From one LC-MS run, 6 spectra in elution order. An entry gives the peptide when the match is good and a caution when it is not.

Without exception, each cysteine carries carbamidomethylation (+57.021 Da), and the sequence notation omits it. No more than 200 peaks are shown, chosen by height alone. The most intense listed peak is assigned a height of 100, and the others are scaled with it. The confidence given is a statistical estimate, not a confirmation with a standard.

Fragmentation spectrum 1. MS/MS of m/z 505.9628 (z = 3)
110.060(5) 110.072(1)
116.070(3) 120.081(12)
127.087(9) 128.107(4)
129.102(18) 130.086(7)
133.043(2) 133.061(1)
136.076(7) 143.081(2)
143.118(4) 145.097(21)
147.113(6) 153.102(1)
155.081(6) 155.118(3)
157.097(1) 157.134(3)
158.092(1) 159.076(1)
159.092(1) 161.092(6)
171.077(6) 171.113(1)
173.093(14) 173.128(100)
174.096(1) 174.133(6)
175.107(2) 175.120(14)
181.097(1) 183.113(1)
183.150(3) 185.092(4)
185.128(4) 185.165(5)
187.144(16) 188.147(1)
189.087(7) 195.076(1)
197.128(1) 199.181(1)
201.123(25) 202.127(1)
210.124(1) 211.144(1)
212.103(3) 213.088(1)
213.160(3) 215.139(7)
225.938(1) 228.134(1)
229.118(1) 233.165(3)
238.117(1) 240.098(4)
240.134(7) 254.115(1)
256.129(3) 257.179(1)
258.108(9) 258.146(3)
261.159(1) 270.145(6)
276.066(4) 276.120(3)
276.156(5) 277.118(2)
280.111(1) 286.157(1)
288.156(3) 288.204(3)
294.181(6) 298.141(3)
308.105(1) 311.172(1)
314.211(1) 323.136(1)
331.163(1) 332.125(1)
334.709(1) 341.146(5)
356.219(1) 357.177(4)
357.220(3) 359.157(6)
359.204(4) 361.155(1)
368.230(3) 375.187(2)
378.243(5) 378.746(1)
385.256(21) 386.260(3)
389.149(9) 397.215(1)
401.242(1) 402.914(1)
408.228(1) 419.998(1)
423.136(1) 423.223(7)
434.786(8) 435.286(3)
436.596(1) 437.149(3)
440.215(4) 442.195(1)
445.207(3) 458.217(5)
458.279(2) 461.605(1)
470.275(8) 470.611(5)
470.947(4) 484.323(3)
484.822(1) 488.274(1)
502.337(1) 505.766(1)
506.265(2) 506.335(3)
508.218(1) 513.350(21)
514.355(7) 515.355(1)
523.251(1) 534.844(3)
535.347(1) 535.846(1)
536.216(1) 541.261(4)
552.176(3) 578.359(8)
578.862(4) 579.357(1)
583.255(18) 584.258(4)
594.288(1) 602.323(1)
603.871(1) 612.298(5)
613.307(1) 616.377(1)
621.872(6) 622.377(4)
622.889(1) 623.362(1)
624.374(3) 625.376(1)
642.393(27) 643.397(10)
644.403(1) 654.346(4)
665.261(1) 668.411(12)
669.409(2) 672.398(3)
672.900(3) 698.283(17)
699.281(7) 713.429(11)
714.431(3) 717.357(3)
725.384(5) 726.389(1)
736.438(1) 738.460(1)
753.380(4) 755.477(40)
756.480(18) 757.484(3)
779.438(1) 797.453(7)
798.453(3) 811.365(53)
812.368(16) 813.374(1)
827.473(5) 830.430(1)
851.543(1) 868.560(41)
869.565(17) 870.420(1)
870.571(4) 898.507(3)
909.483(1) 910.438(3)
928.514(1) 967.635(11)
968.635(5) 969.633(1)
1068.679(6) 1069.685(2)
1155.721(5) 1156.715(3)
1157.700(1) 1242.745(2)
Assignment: ATTSSTVILEKPLR
How sure: secure
Close rivals: none close
Fragment assignments: 145.097 (a2), 155.081 (b2-H2O), 158.092 (y1-NH3), 173.093 (b2), 174.096 (b2 isotope), 175.120 (y1), 256.129 (b3-H2O), 257.179 (y4++), 258.108 (int. TSS-H2O), 270.145 (int. STV-H2O), 276.120 (int. TSS), 288.156 (int. STV), 288.204 (y2), 314.211 (int. TVI), 356.219 (int. ILE), 368.230 (y3-NH3), 375.187 (int. SSTV), 378.243 (y6++), 378.746 (y6++ isotope), 385.256 (y3), 386.260 (y3 isotope), 401.242 (int. STVI), 434.786 (y7++), 435.286 (y7++ isotope), 484.323 (y8++), 484.822 (y8++ isotope), 513.350 (y4), 514.355 (y4 isotope), 515.355 (y4 2nd isotope), 534.844 (y9++), 535.347 (y9++ isotope), 535.846 (y9++ 2nd isotope), 578.359 (y10++), 578.862 (y10++ isotope), 621.872 (y11++), 622.377 (y11++ isotope), 624.374 (y5-H2O), 625.376 (y5-H2O isotope), 642.393 (y5), 643.397 (y5 isotope), 644.403 (y5 2nd isotope), 672.398 (y12++), 672.900 (y12++ isotope), 738.460 (y6-NH3), 755.477 (y6), 756.480 (y6 isotope), 757.484 (y6 2nd isotope), 851.543 (y7-NH3), 868.560 (y7), 869.565 (y7 isotope), 870.571 (y7 2nd isotope), 967.635 (y8), 968.635 (y8 isotope), 969.633 (y8 2nd isotope), 1068.679 (y9), 1069.685 (y9 isotope), 1155.721 (y10), 1156.715 (y10 isotope), 1242.745 (y11)

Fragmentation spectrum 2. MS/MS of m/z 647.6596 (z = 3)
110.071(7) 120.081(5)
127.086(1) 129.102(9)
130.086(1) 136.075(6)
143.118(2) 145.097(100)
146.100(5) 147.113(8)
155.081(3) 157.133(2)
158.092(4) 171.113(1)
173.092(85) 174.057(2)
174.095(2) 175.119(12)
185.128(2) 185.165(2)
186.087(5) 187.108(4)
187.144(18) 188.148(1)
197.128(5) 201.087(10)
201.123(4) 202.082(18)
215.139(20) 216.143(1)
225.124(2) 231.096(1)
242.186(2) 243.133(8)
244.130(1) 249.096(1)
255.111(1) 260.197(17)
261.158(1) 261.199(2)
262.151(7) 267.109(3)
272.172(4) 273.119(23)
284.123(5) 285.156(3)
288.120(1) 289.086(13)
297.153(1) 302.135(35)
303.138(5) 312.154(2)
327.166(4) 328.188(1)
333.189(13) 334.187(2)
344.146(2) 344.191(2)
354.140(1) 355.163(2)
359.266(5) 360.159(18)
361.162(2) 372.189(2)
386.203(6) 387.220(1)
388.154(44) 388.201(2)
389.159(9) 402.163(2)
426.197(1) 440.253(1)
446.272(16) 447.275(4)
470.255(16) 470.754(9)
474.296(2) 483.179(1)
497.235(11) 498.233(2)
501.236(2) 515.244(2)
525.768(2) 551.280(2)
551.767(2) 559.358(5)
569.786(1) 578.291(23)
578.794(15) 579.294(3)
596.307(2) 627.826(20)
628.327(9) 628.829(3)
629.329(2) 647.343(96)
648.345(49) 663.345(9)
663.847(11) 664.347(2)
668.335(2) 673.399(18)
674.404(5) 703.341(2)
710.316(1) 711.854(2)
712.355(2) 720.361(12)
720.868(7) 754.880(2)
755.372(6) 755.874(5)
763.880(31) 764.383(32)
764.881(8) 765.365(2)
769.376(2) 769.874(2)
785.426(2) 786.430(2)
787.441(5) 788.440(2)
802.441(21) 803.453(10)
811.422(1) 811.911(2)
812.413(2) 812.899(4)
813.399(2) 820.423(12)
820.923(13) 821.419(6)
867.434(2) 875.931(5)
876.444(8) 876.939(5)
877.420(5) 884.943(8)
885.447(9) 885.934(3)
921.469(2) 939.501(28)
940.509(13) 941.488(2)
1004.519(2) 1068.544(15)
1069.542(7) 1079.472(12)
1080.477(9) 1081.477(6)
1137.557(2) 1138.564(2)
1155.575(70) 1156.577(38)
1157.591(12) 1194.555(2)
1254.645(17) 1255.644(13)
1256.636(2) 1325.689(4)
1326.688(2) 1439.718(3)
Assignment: TAELSNAVSEHENILASR
How sure: secure
Close rivals: none close
Fragment assignments: 110.071 (immonium H), 143.118 (int. AV-CO), 145.097 (a2), 146.100 (a2 isotope), 155.081 (b2-H2O), 157.133 (int. LA-CO), 158.092 (y1-NH3), 171.113 (int. AV), 173.092 (b2), 174.095 (b2 isotope), 175.119 (y1), 185.128 (int. LA), 186.087 (int. NA), 187.108 (int. VS), 201.087 (int. AE), 201.123 (int. LS), 202.082 (int. SN), 215.139 (int. EL-CO), 216.143 (int. EL-CO isotope), 225.124 (int. EL-H2O), 243.133 (int. EL), 249.096 (int. EH-H2O), 255.111 (int. SNA-H2O), 262.151 (y2), 267.109 (int. EH), 273.119 (int. SNA), 284.123 (b3-H2O), 285.156 (int. NAV), 302.135 (b3), 303.138 (b3 isotope), 333.189 (y3), 354.140 (int. SEH), 372.189 (int. SNAV), 386.203 (int. LSNA), 446.272 (y4), 447.275 (y4 isotope), 470.255 (y8++), 470.754 (y8++ isotope), 525.768 (y9-H2O++), 559.358 (y5), 578.291 (y10++), 578.794 (y10++ isotope), 579.294 (y10++ 2nd isotope), 627.826 (y11++), 628.327 (y11++ isotope), 628.829 (y11++ 2nd isotope), 629.329 (y11++ 3rd isotope), 663.345 (y12++), 663.847 (y12++ isotope), 664.347 (y12++ 2nd isotope), 673.399 (y6), 674.404 (y6 isotope), 711.854 (y13-NH3++), 712.355 (y13-NH3++ isotope), 720.361 (y13++), 720.868 (y13++ isotope), 754.880 (y14-H2O++), 755.372 (y14-NH3++), 755.874 (y14-NH3++ isotope), 763.880 (y14++), 764.383 (y14++ isotope), 764.881 (y14++ 2nd isotope), 769.376 (b8-NH3), 802.441 (y7), 811.422 (y15-H2O++), 811.911 (y15-NH3++), 812.413 (y15-NH3++ isotope), 820.423 (y15++), 820.923 (y15++ isotope), 821.419 (y15++ 2nd isotope), 884.943 (y16++), 885.447 (y16++ isotope), 939.501 (y8), 940.509 (y8 isotope), 1068.544 (y9), 1069.542 (y9 isotope), 1137.557 (y10-H2O), 1138.564 (y10-H2O isotope), 1155.575 (y10), 1156.577 (y10 isotope), 1254.645 (y11), 1255.644 (y11 isotope), 1325.689 (y12), 1326.688 (y12 isotope), 1439.718 (y13)

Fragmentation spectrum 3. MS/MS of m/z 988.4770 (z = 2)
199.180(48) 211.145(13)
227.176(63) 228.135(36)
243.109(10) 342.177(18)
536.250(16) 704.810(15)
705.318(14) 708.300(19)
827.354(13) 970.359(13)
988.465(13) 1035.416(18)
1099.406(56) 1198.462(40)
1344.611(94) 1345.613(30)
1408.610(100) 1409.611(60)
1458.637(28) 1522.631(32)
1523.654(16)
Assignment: IIVQNPIVEM(ox)DGDEMTR
How sure: favoured
Close rivals: ILVQNPIVEM(ox)DGDEMTR - outside chance
These differ only by I and L, which have the same mass.
Fragment assignments (first sequence): 199.180 (a2), 211.145 (int. PI), 227.176 (b2), 228.135 (int. VQ), 243.109 (int. QN), 342.177 (int. VQN), 536.250 (y4), 704.810 (y12++), 705.318 (y12++ isotope), 708.300 (y6), 970.359 (y8), 1099.406 (y9), 1198.462 (y10), 1344.611 (y12-CH4SO), 1345.613 (y12-CH4SO isotope), 1408.610 (y12), 1409.611 (y12 isotope)

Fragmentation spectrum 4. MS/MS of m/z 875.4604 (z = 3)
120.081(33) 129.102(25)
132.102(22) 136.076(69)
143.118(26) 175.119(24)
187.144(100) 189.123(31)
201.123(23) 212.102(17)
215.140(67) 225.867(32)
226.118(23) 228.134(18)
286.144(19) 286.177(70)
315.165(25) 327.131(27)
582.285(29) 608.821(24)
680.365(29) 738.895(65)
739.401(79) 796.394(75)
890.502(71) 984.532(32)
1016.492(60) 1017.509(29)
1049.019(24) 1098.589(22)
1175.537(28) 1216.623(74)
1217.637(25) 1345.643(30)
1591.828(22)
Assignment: TLAVDLPQINEVDPNDPLKSFEGI
How sure: probable
Close rivals: none close
Fragment assignments: 120.081 (immonium F), 132.102 (y1), 187.144 (a2), 189.123 (y2), 215.140 (b2), 286.177 (b3), 327.131 (int. DPN), 608.821 (y11++), 680.365 (y6), 890.502 (y8), 1216.623 (y11), 1217.637 (y11 isotope)

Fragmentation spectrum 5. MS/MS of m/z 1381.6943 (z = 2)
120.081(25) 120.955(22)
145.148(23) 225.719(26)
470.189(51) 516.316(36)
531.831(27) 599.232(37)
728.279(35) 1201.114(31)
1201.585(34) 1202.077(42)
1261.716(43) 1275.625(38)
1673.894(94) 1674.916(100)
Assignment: ITFPGEADEEPDTVTGDIVFILQQK
How sure: uncertain
Close rivals: none close
Fragment assignments: 120.081 (immonium F), 470.189 (int. PGEAD), 516.316 (y4), 599.232 (int. PGEADE), 1201.114 (y22++), 1261.716 (y11), 1673.894 (y15)

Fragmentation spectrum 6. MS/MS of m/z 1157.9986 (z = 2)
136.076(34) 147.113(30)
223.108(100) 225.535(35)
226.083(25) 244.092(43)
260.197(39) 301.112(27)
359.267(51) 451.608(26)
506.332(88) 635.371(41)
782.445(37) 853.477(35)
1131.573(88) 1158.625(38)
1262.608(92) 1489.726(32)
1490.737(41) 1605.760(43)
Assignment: SYNEGCDGGLMDYAFEFVIK
How sure: secure
Close rivals: none close
Fragment assignments: 136.076 (immonium Y), 147.113 (y1), 223.108 (a2), 226.083 (int. NE-H2O), 244.092 (int. NE), 260.197 (y2), 301.112 (int. NEG), 359.267 (y3), 506.332 (y4), 635.371 (y5), 782.445 (y6), 853.477 (y7), 1131.573 (y9), 1262.608 (y10), 1489.726 (y13), 1490.737 (y13 isotope)

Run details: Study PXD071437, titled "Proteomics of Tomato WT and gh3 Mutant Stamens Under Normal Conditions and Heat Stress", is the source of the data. The sample comes from Solanum lycopersicum. Proteomes of tomato Micro-Tom wild type and gh3 mutant stamens are compared. Stamens from 10 mm buds were sampled under normal conditions and after 5 days of heat stress. The design tests genotype and heat effects. Conditions of this sample: strain: Micro-Tom; material: stamens from 10 mm floral buds. Digestion enzyme: trypsin. The mass spectrometer was Q Exactive.